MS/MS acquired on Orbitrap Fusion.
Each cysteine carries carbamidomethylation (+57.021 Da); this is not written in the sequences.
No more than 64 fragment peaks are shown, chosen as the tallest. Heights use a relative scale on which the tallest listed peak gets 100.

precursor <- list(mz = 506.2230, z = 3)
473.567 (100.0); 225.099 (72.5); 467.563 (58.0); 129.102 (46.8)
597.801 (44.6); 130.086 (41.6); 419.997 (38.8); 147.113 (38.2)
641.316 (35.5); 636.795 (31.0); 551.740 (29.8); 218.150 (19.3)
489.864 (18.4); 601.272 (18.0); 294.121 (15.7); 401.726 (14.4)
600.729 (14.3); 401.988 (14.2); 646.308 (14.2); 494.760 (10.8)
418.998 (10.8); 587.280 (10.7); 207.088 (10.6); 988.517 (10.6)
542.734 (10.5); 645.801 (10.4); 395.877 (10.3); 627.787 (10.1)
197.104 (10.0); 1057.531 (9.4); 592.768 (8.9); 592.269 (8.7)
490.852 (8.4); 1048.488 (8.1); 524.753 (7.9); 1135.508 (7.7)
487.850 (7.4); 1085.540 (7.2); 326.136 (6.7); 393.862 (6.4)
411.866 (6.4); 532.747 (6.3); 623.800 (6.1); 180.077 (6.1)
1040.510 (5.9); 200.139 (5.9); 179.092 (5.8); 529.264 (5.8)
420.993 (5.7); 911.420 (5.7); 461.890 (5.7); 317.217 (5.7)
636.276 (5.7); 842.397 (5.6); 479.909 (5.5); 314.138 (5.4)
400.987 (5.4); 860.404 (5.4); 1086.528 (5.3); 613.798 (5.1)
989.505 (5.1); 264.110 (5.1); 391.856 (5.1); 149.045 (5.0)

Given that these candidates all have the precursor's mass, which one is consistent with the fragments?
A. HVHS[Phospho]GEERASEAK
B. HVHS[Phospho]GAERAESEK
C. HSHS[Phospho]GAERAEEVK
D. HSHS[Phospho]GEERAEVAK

Answer: D
b and y ions that find a matching peak: 2 for A, 1 for B, 4 for C and 8 for D.

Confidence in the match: 98%
Annotation: 129.10 (y1-H2O); 130.09 (y1-NH3); 147.11 (y1); 197.10 (a2); 200.14 (y2-H2O); 207.09 (b2-H2O); 218.15 (y2); 225.10 (b2); 317.22 (y3); 401.73 (y7++); 473.57 (prec-H3PO4+++); 494.76 (y9++); 529.26 (y10-H3PO4++); 551.74 (b10-H3PO4++); 597.80 (y11-H3PO4++); 600.73 (b10++); 601.27 (b11-H3PO4++); 636.80 (b12-H3PO4++); 641.32 (y12-H3PO4++); 988.52 (y9); 989.51 (y9 isotope); 1057.53 (y10-H3PO4)